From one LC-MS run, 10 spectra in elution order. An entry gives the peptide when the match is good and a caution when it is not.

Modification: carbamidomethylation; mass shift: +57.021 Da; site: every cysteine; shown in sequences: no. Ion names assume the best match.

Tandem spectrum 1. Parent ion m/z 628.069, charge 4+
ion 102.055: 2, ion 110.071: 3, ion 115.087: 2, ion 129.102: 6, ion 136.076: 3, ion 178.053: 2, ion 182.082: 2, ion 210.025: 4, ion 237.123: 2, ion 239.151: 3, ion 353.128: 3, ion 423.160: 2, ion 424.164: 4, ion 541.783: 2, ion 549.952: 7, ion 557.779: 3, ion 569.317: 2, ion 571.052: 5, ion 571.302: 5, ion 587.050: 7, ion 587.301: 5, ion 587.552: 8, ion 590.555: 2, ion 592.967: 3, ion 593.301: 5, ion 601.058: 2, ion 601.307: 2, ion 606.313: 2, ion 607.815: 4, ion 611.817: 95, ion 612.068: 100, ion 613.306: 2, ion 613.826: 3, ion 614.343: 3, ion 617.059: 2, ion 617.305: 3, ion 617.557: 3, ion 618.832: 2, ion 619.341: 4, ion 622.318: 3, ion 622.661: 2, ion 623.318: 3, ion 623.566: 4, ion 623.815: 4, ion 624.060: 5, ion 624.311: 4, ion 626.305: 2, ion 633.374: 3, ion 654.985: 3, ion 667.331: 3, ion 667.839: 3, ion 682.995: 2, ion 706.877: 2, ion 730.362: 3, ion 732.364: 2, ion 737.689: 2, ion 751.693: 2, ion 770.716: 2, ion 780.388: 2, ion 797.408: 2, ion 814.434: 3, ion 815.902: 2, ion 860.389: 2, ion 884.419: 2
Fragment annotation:
  182.082 y1
  633.374 y5
  549.952 y14+++
  592.967 y15+++
  751.693 y19+++
  667.331 b12++
  860.389 b15++
  780.388 y13-NH3++
  239.151 b2-NH3
  611.817 precursor-CH4SO++++
  623.318 precursor-H2O++++
  623.566 precursor-NH3++++
  102.055 immonium E
  136.076 immonium Y
  593.301 y15+++ isotope
  612.068 precursor-CH4SO++++ isotope
  623.815 precursor-NH3++++ isotope
  624.060 precursor-NH3++++ 2nd isotope
  624.311 precursor-NH3++++ 3rd isotope
  667.839 b12++ isotope
Putative peptide: VRVTM(+15.99)EEASRGTPCERPVRVY isolated at M+1
Chance of being right: 0.85
Alternatives: other, probability 0.15
PTMs: oxidation on M5
Elemental formula: C104H174N34O34S2
Matched intensity: 66%
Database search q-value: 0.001
Taxon: Homo sapiens

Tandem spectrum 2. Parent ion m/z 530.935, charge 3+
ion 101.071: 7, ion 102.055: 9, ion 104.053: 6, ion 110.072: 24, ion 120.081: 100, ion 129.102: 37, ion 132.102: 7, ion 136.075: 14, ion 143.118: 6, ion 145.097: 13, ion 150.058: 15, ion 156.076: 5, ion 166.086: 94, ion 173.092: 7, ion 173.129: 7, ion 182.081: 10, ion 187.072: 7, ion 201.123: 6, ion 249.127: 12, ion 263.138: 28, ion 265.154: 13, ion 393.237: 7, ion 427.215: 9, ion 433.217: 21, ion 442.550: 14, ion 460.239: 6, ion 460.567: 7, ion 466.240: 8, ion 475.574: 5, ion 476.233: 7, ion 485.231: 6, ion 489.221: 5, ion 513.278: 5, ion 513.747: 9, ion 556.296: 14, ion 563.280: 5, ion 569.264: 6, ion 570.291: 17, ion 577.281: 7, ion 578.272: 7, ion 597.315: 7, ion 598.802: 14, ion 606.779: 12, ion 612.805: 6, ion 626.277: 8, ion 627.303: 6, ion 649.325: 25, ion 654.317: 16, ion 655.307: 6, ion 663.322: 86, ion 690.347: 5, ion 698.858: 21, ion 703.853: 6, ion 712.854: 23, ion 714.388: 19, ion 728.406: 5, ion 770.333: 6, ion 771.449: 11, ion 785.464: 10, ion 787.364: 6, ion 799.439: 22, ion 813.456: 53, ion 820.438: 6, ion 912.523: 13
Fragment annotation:
  166.086 y1
  265.154 y2
  173.092 b2
  489.221 b4
  626.277 b5
  770.333 b7
  485.231 b9++
  513.747 b10++
  570.291 b11++
  598.802 b12++
  663.322 b13++
  712.854 b14++
  476.233 b9-H2O++
  654.317 b13-H2O++
  703.853 b14-H2O++
  145.097 a2
  187.072 internal GE
  102.055 immonium E
  110.072 immonium H
  120.081 immonium F
Putative peptide: TACRHGSKAGIGEVF isolated at M+1
Chance of being right: 0.99
PTMs: only the fixed ones
Elemental formula: C67H108N22O21S
Matched intensity: 48%
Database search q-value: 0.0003
Taxon: Homo sapiens

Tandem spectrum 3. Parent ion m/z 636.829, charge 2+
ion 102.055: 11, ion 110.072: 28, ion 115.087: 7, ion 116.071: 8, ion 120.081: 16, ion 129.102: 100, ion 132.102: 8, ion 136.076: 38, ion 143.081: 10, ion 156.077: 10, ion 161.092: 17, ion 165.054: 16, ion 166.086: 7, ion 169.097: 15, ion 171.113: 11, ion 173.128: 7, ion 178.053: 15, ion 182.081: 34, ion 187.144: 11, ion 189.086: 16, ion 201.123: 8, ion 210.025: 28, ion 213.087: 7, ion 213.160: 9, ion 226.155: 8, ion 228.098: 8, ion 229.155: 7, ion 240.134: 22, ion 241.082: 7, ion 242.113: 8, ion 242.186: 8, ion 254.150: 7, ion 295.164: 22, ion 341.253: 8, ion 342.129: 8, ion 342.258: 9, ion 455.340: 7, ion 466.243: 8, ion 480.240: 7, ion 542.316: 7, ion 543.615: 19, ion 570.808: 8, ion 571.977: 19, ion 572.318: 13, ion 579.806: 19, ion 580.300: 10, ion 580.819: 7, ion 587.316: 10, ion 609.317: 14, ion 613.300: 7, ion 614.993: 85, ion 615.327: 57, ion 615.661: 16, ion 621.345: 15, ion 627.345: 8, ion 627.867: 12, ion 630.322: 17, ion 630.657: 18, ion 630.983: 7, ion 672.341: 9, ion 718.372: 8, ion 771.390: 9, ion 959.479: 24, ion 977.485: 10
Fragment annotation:
  182.081 y1
  295.164 y2
  189.086 b2
  718.372 b7
  977.485 b10
  959.479 b10-H2O
  480.240 b10-H2O++
  161.092 a2
  136.076 immonium Y
Putative peptide: STSNKSLTGTLY isolated at M+1
Chance of being right: 0.85
Alternatives: other, probability 0.15
PTMs: none
Elemental formula: C54H90N14O21
Matched intensity: 17%
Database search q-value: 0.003
Taxon: Homo sapiens

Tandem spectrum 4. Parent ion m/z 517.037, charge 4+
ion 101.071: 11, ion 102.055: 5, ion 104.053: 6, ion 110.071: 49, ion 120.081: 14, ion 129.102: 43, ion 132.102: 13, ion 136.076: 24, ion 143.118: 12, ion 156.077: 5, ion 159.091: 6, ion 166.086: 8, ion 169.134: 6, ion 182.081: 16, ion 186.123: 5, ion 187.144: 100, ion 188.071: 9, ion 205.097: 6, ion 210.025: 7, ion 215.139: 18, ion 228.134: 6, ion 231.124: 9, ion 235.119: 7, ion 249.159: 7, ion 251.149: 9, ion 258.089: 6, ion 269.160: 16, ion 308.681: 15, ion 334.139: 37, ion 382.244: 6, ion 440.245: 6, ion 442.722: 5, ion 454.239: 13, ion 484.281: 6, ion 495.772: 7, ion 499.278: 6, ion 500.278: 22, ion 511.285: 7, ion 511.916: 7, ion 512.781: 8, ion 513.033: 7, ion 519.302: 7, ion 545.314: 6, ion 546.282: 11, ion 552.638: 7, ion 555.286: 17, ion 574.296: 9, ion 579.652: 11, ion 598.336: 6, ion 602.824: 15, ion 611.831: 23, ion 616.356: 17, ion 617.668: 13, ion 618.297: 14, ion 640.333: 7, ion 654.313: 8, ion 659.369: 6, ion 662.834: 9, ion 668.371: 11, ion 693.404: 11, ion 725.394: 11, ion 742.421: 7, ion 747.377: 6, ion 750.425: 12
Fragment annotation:
  132.102 y1
  269.160 y2
  382.244 y3
  519.302 y4
  616.356 y5
  308.681 y5++
  574.296 b5
  454.239 b8++
  555.286 b10++
  611.831 b11++
  668.371 b12++
  725.394 b13++
  251.149 y2-H2O
  654.313 b6-NH3
  546.282 b10-H2O++
  602.824 b11-H2O++
  659.369 b12-H2O++
  512.781 precursor-NH3++++
  110.071 immonium H
  513.033 precursor-NH3++++ isotope
Putative peptide: SRN(+0.98)SKPVHTTILNPHIHL
Chance of being right: 0.95
PTMs: deamidation on N3
Elemental formula: C91H149N29O26
Matched intensity: 33%
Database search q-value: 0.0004
Taxon: Homo sapiens

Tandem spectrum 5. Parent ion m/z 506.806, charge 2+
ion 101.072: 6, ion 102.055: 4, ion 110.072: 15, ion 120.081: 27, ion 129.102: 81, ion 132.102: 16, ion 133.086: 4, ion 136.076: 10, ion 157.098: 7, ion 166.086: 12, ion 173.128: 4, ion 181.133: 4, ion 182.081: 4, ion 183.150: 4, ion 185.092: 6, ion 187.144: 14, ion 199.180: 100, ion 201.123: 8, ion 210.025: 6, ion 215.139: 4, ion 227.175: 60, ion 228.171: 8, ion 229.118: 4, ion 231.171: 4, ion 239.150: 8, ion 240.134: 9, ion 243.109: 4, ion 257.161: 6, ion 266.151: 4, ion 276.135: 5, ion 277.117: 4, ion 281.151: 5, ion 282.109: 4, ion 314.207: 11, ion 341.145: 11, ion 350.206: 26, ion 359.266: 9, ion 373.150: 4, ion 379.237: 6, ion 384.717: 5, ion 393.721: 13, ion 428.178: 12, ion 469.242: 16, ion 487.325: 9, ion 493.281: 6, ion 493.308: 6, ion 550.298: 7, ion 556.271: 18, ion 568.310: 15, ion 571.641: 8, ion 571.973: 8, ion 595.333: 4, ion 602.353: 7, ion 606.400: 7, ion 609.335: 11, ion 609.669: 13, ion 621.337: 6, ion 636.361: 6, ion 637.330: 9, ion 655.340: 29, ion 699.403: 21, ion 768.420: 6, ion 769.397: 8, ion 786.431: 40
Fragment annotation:
  132.102 y1
  231.171 y2
  359.266 y3
  487.325 y4
  602.353 y5
  699.403 y6
  350.206 y6++
  786.431 y7
  393.721 y7++
  227.175 b2
  314.207 b3
  768.420 y7-H2O
  384.717 y7-H2O++
  199.180 a2
  157.098 internal SP-CO
  173.128 internal LS-CO
  185.092 internal SP
  201.123 internal LS
  228.171 internal KV
  257.161 internal QK
  341.145 internal PDQ
  428.178 internal SPDQ
  469.242 internal PDQK
  568.310 internal PDQKV
  101.072 immonium Q
Putative peptide: LLSPDQKVL
Chance of being right: 0.99
PTMs: none
Elemental formula: C46H81N11O14
Matched intensity: 52%
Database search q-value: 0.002
Taxon: Homo sapiens

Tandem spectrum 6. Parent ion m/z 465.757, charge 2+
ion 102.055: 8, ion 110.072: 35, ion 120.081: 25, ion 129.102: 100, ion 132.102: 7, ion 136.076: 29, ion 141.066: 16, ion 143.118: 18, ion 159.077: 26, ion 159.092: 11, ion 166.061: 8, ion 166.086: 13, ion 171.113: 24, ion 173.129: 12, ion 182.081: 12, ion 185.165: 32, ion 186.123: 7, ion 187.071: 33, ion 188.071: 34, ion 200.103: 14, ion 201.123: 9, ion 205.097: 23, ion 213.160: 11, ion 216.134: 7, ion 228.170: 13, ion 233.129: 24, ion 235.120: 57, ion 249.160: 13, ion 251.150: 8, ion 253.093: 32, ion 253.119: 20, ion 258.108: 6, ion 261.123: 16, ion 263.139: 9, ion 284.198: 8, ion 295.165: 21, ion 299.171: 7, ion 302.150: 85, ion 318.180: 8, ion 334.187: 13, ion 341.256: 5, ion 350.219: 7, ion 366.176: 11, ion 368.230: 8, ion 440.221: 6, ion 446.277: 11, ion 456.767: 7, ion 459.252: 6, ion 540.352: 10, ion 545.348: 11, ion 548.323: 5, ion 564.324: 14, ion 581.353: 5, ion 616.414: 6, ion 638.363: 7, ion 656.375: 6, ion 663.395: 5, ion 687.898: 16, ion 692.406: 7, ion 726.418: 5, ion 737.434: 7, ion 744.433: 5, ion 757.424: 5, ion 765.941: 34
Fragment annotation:
  205.097 y1
  318.180 y2
  446.277 y3
  545.348 y4
  744.433 y6
  187.071 b2
  258.108 b3
  726.418 b7
  656.375 y5-NH3
  159.077 a2
  102.055 immonium E
  159.092 immonium W
Putative peptide: GEAQVKIW
Chance of being right: 0.90
PTMs: none
Elemental formula: C43H67N11O12
Matched intensity: 14%
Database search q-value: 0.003

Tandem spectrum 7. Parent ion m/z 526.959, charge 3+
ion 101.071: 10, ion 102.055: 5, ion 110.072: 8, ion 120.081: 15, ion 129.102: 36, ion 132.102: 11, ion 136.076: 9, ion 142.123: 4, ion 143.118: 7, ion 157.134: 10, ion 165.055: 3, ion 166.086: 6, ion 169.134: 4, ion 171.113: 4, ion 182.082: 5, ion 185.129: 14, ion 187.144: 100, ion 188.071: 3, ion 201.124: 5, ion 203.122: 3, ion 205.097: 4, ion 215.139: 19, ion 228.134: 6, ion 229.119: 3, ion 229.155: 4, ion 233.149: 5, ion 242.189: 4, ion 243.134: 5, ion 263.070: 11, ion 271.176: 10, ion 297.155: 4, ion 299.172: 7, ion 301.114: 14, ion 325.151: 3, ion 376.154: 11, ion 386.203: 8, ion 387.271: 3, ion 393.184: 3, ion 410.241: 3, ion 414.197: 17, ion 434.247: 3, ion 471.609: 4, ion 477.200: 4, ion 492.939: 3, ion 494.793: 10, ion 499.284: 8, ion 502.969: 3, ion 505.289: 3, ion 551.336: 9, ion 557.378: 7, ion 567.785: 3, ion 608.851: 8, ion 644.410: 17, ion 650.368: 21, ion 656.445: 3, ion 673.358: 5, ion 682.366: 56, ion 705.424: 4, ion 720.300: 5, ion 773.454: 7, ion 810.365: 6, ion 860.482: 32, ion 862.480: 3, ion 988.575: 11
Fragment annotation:
  132.102 y1
  387.271 y3
  557.378 y5
  644.410 y6
  773.454 y7
  860.482 y8
  988.575 y9
  494.793 y9++
  551.336 y10++
  608.851 y11++
  682.366 y12++
  492.939 y13+++
  215.139 b2
  477.200 b4
  650.368 y12-CH4SO++
  673.358 y12-H2O++
  187.144 a2
  505.289 precursor-CH4SO+++
  143.118 internal GL-CO
  171.113 internal GL
  201.124 internal DI-CO
  229.119 internal DI
  242.189 internal IK
  263.070 internal M(+15.99)D
  376.154 internal IM(+15.99)D
  102.055 immonium E
Putative peptide: TIM(+15.99)DIKSESGLRVL isolated at M+1
Chance of being right: 0.99
PTMs: oxidation on M3
Elemental formula: C67H120N18O23S
Matched intensity: 59%
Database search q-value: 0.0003
Taxon: Homo sapiens

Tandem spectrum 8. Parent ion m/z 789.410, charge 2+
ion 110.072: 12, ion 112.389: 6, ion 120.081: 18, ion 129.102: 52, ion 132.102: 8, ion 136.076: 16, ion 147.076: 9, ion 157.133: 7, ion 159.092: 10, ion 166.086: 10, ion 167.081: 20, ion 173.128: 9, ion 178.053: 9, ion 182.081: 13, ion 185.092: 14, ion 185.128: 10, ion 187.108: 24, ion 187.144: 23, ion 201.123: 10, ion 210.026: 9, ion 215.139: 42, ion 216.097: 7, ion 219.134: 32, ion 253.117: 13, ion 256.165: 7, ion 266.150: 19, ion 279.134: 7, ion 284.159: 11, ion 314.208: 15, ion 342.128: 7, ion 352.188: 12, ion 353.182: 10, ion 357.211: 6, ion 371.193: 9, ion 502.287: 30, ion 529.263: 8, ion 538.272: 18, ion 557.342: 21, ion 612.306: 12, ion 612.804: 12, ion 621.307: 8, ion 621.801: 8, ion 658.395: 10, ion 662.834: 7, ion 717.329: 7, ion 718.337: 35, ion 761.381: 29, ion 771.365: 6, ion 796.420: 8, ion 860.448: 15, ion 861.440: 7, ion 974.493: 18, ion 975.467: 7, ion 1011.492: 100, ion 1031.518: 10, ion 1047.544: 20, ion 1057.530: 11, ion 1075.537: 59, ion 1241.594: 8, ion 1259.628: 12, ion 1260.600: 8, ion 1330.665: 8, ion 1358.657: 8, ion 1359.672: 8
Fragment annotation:
  132.102 y1
  219.134 y2
  502.287 y5
  557.342 b5
  658.395 b6
  860.448 b8
  974.493 b9
  1075.537 b10
  538.272 b10++
  1259.628 b12
  201.123 y2-H2O
  1057.530 b10-H2O
  529.263 b10-H2O++
  621.307 b12-H2O++
  621.801 b12-NH3++
  147.076 a2
  1047.544 a10
  266.150 internal PSV-H2O
  284.159 internal PSV
  371.193 internal PSVS
Putative peptide: SSRLITSDNTPSVSL isolated at M+1
Chance of being right: 0.90
PTMs: none
Elemental formula: C65H113N19O26
Matched intensity: 34%
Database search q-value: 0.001
Taxon: Homo sapiens

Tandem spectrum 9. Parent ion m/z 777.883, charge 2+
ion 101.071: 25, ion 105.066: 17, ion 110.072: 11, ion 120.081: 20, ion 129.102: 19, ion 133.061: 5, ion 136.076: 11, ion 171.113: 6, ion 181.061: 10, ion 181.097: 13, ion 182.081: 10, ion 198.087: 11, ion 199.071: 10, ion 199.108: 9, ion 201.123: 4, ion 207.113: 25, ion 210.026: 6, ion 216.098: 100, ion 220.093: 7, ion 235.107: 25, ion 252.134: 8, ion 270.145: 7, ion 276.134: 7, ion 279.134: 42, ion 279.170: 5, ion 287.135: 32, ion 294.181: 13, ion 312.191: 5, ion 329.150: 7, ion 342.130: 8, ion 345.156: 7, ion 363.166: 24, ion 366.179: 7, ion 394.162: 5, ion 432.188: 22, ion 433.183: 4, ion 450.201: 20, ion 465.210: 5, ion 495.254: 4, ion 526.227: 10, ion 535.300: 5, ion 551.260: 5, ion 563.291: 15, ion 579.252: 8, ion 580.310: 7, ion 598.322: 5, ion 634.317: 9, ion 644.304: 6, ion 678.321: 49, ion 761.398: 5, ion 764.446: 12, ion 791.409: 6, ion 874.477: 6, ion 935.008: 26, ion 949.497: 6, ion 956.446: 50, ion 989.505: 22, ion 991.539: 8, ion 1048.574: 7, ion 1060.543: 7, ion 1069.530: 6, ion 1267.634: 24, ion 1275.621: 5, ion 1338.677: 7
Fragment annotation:
  182.081 y1
  279.134 y2
  394.162 y3
  644.304 y5
  956.446 y9
  1069.530 y10
  1267.634 y12
  634.317 y12++
  1338.677 y13
  216.098 b2
  287.135 b3
  598.322 b6
  1275.621 b13
  198.087 b2-H2O
  199.071 b2-NH3
  366.179 b4-H2O
  580.310 b6-H2O
  171.113 internal PT-CO
  181.097 internal PT-H2O
  199.108 internal PT
  252.134 internal APT-H2O
  270.145 internal APT
  294.181 internal PTL-H2O
  312.191 internal PTL
  563.291 internal PSGAHL
  101.071 immonium Q
  110.072 immonium H
  136.076 immonium Y
Putative peptide: SQAPTLPSGAHLDPY isolated at M+1
Chance of being right: 0.99
PTMs: none
Elemental formula: C69H104N18O23
Matched intensity: 52%
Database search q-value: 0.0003
Taxon: Homo sapiens

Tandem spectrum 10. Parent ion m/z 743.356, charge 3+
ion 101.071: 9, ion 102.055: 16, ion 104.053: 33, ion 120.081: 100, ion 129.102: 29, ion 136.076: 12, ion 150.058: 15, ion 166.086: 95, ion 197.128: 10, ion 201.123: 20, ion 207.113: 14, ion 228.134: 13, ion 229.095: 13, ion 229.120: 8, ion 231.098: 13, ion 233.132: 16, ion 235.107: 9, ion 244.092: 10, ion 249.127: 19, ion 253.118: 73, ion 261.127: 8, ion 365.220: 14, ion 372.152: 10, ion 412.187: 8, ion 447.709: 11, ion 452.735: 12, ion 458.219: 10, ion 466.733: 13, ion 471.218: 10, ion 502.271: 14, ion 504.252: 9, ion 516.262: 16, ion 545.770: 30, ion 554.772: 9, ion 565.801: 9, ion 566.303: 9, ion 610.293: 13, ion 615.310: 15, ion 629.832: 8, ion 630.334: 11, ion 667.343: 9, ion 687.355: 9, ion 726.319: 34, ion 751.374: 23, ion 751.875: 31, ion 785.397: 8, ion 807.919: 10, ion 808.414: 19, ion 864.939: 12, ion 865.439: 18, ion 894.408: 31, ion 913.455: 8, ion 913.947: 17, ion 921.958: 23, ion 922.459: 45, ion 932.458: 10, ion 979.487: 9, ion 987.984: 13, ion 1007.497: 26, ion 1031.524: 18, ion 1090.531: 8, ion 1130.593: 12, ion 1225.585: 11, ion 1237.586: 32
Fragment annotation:
  166.086 y1
  253.118 y2
  726.319 y6
  785.397 b6
  932.458 b7
  466.733 b7++
  1031.524 b8
  516.262 b8++
  1130.593 b9
  565.801 b9++
  629.832 b10++
  751.374 b12++
  807.919 b13++
  864.939 b14++
  922.459 b15++
  987.984 b16++
  235.107 y2-H2O
  458.219 b7-NH3++
  913.455 b15-H2O++
  913.947 b15-NH3++
  228.134 internal VQ
  244.092 internal NE
  372.152 internal EQN
  471.218 internal VQNE
  101.071 immonium Q
  102.055 immonium E
  104.053 immonium M
  120.081 immonium F
  566.303 b9++ isotope
  630.334 b10++ isotope
  751.875 b12++ isotope
  808.414 b13++ isotope
  865.439 b14++ isotope
Putative peptide: KREEQNFVVQNEINN(+0.98)MSF isolated at M+1
Chance of being right: 0.65
Alternatives: KREEQNFVVQNEIN(+0.98)NMSF isolated at M+1, probability 0.20; KREEQNFVVQN(+0.98)EINNMSF isolated at M+1, probability 0.05

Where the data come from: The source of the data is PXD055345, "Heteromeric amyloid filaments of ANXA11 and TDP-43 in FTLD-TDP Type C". Species of origin: Homo sapiens. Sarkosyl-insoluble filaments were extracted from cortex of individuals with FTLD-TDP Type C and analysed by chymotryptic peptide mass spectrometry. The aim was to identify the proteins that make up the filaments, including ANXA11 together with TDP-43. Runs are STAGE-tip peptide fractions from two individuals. Conditions of this sample: material: prefrontal cortex, sarkosyl-insoluble filament extract; clinical group: FTLD-TDP type C; extract: sarkosyl-insoluble, chymotrypsin digest; fraction: 3. The peptides come from proteins digested with chymotrypsin. The spectra come from Q Exactive Plus, and fragmentation was by HCD.